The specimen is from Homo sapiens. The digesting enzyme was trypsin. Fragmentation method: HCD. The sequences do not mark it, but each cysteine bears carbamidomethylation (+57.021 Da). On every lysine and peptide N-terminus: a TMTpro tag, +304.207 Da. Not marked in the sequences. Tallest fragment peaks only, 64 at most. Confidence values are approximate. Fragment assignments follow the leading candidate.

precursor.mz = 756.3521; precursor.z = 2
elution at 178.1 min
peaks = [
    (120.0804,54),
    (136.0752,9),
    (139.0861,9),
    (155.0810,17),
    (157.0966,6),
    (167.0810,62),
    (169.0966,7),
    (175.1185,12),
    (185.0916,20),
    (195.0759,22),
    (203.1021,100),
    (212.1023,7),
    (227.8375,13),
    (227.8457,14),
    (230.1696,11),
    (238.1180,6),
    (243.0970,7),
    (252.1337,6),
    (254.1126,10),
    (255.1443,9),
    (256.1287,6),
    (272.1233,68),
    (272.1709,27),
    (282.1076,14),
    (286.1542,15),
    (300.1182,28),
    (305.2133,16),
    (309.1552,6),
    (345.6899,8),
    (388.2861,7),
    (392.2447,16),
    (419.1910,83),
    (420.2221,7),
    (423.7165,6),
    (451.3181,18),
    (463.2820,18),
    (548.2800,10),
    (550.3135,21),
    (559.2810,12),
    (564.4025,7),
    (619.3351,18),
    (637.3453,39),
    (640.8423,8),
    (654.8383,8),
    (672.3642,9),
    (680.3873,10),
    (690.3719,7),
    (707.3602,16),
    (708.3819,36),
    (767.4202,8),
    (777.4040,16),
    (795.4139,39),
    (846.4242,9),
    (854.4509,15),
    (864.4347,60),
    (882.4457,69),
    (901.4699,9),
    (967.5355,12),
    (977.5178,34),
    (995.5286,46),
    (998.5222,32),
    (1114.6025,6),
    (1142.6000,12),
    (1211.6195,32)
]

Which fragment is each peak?
y2 +PS (203.1021), b1 +S (392.2447), b2 +A (463.2820), b3 +S (550.3135), b4 +S (637.3453), b5 +A (708.3819), b6 +S (795.4139), b7 +S (882.4457), b8 +L (995.5286), b9 +F (1142.6000), y2-18 (185.0916), y3-98 (272.1233), y4-98 (419.1910), b4-18 (619.3351), b5-18 (690.3719), b6-18 (777.4040), b7-18 (864.4347), b8-18 (977.5178), b10-98 (1211.6195), a5 (680.3873), a6 (767.4202), a7 (854.4509), a8 (967.5355), a9 (1114.6025), prec-98^2 (707.3602), imm(F) (120.0804), whole tag (305.2133)

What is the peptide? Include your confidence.
- SASSASSLFS(ph)PS (prob. 99%)

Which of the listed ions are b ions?
b1, b2, b3, b4, b5, b6, b7, b8 and b9.

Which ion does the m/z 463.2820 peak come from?
m/z 463.2820: b2, the first 2 residues (SA), charge 1+.